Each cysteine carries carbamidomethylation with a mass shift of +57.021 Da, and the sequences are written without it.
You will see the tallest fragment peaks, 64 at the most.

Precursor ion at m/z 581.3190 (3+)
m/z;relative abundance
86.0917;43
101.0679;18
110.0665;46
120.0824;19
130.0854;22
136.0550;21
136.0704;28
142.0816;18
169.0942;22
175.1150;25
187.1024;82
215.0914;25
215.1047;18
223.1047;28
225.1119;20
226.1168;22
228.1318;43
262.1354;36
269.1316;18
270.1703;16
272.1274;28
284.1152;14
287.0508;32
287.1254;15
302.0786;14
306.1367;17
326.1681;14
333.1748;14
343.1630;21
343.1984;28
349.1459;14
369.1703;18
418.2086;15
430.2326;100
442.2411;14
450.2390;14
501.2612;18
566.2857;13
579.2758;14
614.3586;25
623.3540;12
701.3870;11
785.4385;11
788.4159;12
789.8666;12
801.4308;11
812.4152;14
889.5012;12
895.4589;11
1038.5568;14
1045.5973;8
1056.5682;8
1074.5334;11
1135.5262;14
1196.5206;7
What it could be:
* DVGVAIIGQTSSLAPADK (confidence 0.99)
Mods: none
Monoisotopic mass: 1740.9258 Da
Precursor error: +5.4 ppm
Protein's organism: Klebsiella pneumoniae
Observed mass: 1740.935 Da
Order not fixed by the main ion series: D1-V2, V4-I7, G8-T10, D17-K18
Peak labels: 430.2326 y4 | 262.1354 y2 | 272.1274 b3 | 614.3586 y6 | 130.0854 y1-NH3 | 215.1047 b2 | 501.2612 y5 | 333.1748 y3 | 788.4159 y8 | 701.3870 y7 | 1074.5334 y11

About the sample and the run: The material is from Klebsiella pneumoniae. Phosphoproteomics of bacteria using a phosphopeptide enrichment protocol designed to identify over 1000 phosphopeptides from a single bacterial sample, used to define serine/threonine phosphorylation motifs. Recorded for this sample: extract: phosphopeptide enrichment. The enzyme used for digestion was trypsin. Note that the instrument was TripleTOF 5600.